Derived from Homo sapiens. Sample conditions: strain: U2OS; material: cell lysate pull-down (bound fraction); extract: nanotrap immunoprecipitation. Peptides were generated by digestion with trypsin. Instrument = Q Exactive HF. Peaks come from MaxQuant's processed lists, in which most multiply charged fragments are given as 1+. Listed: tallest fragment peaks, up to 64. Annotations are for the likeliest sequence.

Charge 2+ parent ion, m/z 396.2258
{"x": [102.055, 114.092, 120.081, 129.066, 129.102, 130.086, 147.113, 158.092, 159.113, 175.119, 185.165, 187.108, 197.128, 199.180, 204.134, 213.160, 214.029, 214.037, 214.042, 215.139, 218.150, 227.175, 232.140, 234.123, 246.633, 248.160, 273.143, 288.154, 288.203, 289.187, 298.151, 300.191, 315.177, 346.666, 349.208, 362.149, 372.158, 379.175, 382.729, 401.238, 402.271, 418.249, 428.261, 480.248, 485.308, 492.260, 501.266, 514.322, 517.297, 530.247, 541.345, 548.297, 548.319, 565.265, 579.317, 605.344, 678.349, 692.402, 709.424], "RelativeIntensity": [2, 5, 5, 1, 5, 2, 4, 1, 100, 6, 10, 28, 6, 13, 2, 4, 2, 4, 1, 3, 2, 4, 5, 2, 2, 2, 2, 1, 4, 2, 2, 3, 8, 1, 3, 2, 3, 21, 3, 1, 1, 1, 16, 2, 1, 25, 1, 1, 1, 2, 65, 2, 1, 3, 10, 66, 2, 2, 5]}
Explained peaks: 159.113 = a2, 605.344 = y5, 541.345 = y5-CH4SO, 187.108 = b2, 492.260 = y4, 379.175 = y3, 428.261 = y4-CH4SO, 199.180 = internal LI-CO, 185.165 = internal VL-CO, 315.177 = y3-CH4SO, 175.119 = y1, 232.140 = y2, 227.175 = internal LI, 213.160 = internal VL, 300.191 = b3, 246.633 = y4++, 362.149 = y3-NH3, 158.092 = y1-NH3
Candidates:
  SVLIM[+15.9949]GR - 99%
Modified residues: oxidation on M5; Formula: C33H62N10O10S; Error: -0.1 ppm; Bond coverage: 5 of 6; Source protein: Glutamine--fructose-6-phosphate aminotransferase [isomerizing] 1 (GFPT1, Q06210); Precursor neutral mass: 790.437 Da